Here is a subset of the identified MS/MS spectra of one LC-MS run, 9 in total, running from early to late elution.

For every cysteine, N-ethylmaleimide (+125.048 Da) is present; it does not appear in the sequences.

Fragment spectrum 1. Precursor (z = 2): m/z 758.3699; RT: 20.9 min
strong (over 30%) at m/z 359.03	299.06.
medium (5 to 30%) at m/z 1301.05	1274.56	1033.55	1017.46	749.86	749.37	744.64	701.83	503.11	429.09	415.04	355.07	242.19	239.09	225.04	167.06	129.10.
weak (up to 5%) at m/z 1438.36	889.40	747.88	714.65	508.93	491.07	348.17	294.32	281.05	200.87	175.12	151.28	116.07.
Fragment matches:
- y1, 175.12
- y7, 889.40
- y8, 1017.46
- y10, 1274.56
- y11(2+), 701.83
- b2, 242.19
- precursor-H2O(2+), 749.37
- precursor-NH3(2+), 749.86
Possible peptides: {"LKEQQQAEEQER": "90%"}

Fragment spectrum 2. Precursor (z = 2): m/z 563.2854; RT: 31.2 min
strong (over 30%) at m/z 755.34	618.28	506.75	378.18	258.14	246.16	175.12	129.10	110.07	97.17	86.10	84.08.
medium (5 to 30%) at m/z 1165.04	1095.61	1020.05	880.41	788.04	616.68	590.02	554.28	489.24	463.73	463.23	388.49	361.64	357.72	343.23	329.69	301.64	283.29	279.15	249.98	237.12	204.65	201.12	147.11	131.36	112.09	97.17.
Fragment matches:
- y1, 175.12
- y2, 246.16
- y4, 489.24
- y5, 618.28
- y6, 755.34
- y6(2+), 378.18
- y8(2+), 463.23
- y9(2+), 506.75
- b2, 201.12
- b3, 258.14
- b8, 880.41
- precursor-H2O(2+), 554.28
- Imm-L/I, 86.10
- Imm-H, 110.07
- Imm-R-NH3, 112.09
Possible peptides: {"ISGLHENEAR": "99%"}

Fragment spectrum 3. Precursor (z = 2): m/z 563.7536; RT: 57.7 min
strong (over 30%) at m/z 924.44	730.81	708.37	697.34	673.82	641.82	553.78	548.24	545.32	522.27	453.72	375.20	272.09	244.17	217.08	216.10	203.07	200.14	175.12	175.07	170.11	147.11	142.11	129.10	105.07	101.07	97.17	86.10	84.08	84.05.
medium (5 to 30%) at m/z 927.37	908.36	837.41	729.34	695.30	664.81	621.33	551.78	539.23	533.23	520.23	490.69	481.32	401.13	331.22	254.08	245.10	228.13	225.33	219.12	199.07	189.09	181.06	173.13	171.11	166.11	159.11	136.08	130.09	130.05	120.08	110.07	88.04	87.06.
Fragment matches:
- y1, 147.11
- y4, 375.20
- y5, 522.27
- y6, 621.33
- y7, 708.37
- y8, 837.41
- y9, 924.44
- b2, 203.07
- y1-H2O, 129.10
- y1-NH3, 130.09
- y9-H2O(2+), 453.72
- b3-H2O, 272.09
- b4-H2O, 401.13
- a1, 88.04
- a2, 175.07
- Imm-E-H2O, 84.05
- Imm-K-NH3, 84.08
- Imm-N, 87.06
- Imm-F, 120.08
Possible peptides: {"DSSESVFGGNK": "99%"}

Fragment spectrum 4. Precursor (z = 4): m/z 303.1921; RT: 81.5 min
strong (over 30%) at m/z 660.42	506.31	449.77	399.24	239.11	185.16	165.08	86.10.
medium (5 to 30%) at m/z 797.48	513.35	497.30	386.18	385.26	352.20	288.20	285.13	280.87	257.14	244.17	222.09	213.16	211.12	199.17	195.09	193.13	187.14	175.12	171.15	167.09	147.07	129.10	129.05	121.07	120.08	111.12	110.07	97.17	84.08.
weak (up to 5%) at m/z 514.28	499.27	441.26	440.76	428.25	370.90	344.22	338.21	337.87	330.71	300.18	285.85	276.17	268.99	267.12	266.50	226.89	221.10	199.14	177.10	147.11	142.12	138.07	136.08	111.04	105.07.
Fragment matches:
- y1, 175.12
- y2, 288.20
- y3, 385.26
- y3(2+), 193.13
- y4, 513.35
- y5, 660.42
- y5(2+), 330.71
- y6, 797.48
- y6(2+), 399.24
- y6(3+), 266.50
- y7(2+), 449.77
- y7(3+), 300.18
- y8(2+), 506.31
- y8(3+), 337.87
- y9(3+), 370.90
- b2, 199.14
- y7-H2O(2+), 440.76
- y7-NH3(2+), 441.26
- y8-H2O(2+), 497.30
- a2, 171.15
- internal-VI-CO, 185.16
- internal-TH-CO, 211.12
- internal-VI, 213.16
- internal-TH-H2O, 221.10
- internal-TH, 239.11
- internal-HF-CO, 257.14
- internal-FK, 276.17
- internal-HF, 285.13
- internal-ITH, 352.20
- internal-THF, 386.18
- internal-ITHF, 499.27
- internal-THFK, 514.28
- Imm-K-NH3, 84.08
- Imm-L/I, 86.10
- Imm-H, 110.07
- Imm-F, 120.08
- y8(3+) iso1, 338.21
Possible peptides: {"VVITHFKPIR": "99%"}

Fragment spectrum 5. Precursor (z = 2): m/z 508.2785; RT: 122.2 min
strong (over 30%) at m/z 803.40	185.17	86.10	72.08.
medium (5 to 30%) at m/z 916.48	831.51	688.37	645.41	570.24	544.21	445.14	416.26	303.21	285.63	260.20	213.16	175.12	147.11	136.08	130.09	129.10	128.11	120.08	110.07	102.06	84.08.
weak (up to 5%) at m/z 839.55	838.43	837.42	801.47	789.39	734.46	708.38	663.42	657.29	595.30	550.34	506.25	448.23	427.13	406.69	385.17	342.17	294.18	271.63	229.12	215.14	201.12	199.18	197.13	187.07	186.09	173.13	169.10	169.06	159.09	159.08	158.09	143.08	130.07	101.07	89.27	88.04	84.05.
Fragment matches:
- y1, 147.11
- y2, 260.20
- y5, 688.37
- y6, 803.40
- y7, 916.48
- b2, 213.16
- b5, 657.29
- y1-H2O, 129.10
- y1-NH3, 130.09
- a2, 185.17
- internal-LD-CO, 201.12
- internal-LD, 229.12
- internal-DTC-H2O, 427.13
- internal-DTC, 445.14
- internal-DTCV, 544.21
- Imm-V, 72.08
- Imm-K-NH3, 84.08
- Imm-L/I, 86.10
- Imm-D, 88.04
Possible peptides: {"VLDTCVIK": "99%"}
Another precursor seems to contribute: M(ox)REHLELFWSR, 3+, precursor 507.25. Ions: y1 175.12, y3 448.23, b4 570.24, y4 595.30, y5 708.38, y6 837.42

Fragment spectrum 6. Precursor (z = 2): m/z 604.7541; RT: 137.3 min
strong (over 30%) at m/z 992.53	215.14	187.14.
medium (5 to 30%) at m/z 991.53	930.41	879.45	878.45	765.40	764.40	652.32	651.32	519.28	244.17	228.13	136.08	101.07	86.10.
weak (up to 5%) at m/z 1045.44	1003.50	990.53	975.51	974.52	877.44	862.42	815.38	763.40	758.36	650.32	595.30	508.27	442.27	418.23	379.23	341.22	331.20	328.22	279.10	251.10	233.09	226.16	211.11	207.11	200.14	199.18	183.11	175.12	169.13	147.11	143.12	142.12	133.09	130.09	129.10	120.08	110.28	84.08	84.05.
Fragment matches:
- y1, 175.12
- y3, 508.27
- y4, 595.30
- y5, 758.36
- y6, 815.38
- y7, 930.41
- y8, 1045.44
- b2, 279.10
- a2, 251.10
- Imm-F, 120.08
- Imm-Y, 136.08
Possible peptides: {"YDDGYSWFR": "90%"}

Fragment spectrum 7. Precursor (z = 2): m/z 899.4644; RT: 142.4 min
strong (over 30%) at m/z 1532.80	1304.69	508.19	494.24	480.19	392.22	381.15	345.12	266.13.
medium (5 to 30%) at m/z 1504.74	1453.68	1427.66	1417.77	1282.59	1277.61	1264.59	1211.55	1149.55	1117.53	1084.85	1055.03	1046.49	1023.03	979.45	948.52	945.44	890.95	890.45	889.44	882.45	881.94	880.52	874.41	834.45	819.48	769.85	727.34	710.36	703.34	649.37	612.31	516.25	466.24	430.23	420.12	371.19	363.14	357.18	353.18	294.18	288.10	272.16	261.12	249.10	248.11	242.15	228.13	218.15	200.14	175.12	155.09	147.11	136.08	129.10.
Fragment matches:
- y1, 147.11
- y2, 294.18
- y5, 649.37
- y7, 819.48
- y8, 948.52
- y12, 1304.69
- y13, 1417.77
- y14, 1532.80
- b2, 266.13
- b3, 381.15
- b4, 494.24
- b9, 979.45
- b11, 1149.55
- b12, 1277.61
- b13(2+), 703.34
- b14, 1504.74
- y1-H2O, 129.10
- b2-H2O, 248.11
- b2-NH3, 249.10
- b3-H2O, 363.14
- a4, 466.24
- precursor-H2O(2+), 890.45
- precursor-NH3(2+), 890.95
- internal-QDL, 357.18
- internal-AEGL, 371.19
Possible peptides: {"HQDLPSTAEGLQQVFK": "99%"}

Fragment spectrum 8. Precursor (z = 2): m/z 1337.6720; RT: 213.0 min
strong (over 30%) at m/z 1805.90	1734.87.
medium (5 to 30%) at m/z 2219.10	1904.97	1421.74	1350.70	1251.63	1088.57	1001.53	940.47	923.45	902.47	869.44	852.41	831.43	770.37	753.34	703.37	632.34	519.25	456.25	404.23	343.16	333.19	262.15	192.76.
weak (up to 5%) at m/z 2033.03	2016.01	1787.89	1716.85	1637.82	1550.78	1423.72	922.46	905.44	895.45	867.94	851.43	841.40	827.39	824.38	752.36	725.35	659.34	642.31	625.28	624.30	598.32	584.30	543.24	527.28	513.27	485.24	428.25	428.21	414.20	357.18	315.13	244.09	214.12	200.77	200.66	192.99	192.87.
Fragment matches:
- y2, 262.15
- y3, 333.19
- y4, 404.23
- y5, 519.25
- y6, 632.34
- y7, 703.37
- y8, 831.43
- y9, 902.47
- y10, 1001.53
- y11, 1088.57
- y12, 1251.63
- y13, 1350.70
- y14, 1421.74
- y15, 1550.78
- y16, 1637.82
- y17, 1734.87
- y17(2+), 867.94
- y18, 1805.90
- y19, 1904.97
- y20, 2033.03
- y22, 2219.10
- b2, 214.12
- b3, 343.16
- b4, 456.25
- b5, 513.27
- b6, 642.31
- b7, 770.37
- b8, 869.44
- b9, 940.47
- y17-H2O, 1716.85
- y18-H2O, 1787.89
- y20-NH3, 2016.01
- b6-H2O, 624.30
- b6-NH3, 625.28
- b7-H2O, 752.36
- b7-NH3, 753.34
- b8-H2O, 851.43
- b8-NH3, 852.41
- b9-H2O, 922.46
- b9-NH3, 923.45
- a4, 428.25
- internal-NE, 244.09
- internal-GEQ, 315.13
- internal-NEI, 357.18
- internal-NEIG, 414.20
- internal-IGEQ, 428.21
Possible peptides: {"VNEIGEQVAPSEAVYSVAQALDAASR": "99%"}

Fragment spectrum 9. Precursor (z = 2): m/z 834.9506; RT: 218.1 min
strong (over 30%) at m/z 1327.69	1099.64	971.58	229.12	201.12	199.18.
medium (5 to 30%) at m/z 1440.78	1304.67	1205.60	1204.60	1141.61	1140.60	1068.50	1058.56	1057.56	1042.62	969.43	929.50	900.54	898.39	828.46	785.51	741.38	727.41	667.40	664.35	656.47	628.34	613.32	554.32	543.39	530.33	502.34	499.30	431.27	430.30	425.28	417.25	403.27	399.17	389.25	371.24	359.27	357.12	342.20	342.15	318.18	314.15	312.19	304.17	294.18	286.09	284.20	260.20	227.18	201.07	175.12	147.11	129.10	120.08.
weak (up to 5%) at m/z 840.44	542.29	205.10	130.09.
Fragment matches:
- y1, 147.11
- y2, 260.20
- y3, 359.27
- y4, 430.30
- y5, 543.39
- y6, 656.47
- y7, 785.51
- y8, 900.54
- y9, 971.58
- y10, 1042.62
- y11, 1099.64
- y12, 1327.69
- y12(2+), 664.35
- y13, 1440.78
- b2, 229.12
- b3, 342.20
- y1-H2O, 129.10
- y1-NH3, 130.09
- a2, 201.12
- internal-CG, 286.09
- internal-LC-CO, 314.15
- internal-LC, 342.15
- internal-CGA, 357.12
- internal-LCG, 399.17
Possible peptides: {"DILCGAADEILAVLK": "99%"}
Another precursor seems to contribute: IIGFVPTILQIVM(ox)QTTVEQPVR, 3+, precursor 833.47. Ions: y1 175.12, b2 227.18, b3 284.20, y3 371.24, b4 431.27, y4 499.30, b5 530.33, y5 628.34, y6 727.41, y7 828.46, y8 929.50, y9 1057.56, y10 1204.60

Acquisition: Material from Drosophila melanogaster was analysed. Conditions of this sample: strain: S2R+; material: cells; genotype: control knockdown (lacZ dsRNA). Proteins were proteolysed with trypsin. MS2 spectra: HCD, acquired on Q Exactive Plus.